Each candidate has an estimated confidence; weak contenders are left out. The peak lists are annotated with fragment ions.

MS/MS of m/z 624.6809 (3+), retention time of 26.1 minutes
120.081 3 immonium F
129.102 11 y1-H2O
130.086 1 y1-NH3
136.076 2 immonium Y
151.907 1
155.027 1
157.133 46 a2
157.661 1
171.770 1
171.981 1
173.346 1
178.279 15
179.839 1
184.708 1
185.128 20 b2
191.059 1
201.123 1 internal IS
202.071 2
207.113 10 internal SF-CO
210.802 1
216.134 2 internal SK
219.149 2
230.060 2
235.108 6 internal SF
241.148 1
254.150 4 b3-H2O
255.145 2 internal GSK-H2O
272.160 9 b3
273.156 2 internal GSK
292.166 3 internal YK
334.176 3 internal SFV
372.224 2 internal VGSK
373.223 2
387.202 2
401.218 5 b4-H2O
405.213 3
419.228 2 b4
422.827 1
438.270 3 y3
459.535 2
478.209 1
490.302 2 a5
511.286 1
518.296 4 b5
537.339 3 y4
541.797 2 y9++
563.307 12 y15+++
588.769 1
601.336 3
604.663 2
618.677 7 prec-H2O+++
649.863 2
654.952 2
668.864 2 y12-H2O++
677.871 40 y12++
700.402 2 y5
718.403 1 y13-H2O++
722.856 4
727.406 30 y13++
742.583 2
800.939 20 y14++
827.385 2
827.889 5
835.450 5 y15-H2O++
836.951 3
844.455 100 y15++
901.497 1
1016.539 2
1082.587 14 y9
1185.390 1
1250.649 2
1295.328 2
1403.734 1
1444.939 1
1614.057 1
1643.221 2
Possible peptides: {"AISFVGSKPVGEYVYKK": 0.99}
Modified residues: none; Chemical formula: C89H138N20O24; Theoretical neutral mass: 1871.0193 Da; Mass error: +0.8 ppm; Explained intensity: 82%; Backbone bonds with an ion: 8 of 16; Protein match: Malonate-semialdehyde dehydrogenase (iolA, P42412); Protein positions: 223-239; Taxon: Bacillus subtilis

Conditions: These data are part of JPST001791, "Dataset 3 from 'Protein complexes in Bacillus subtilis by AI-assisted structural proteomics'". Material from Bacillus subtilis subsp. subtilis str. 168 was analysed. The protease here was trypsin. The data come from Orbitrap Fusion Lumos.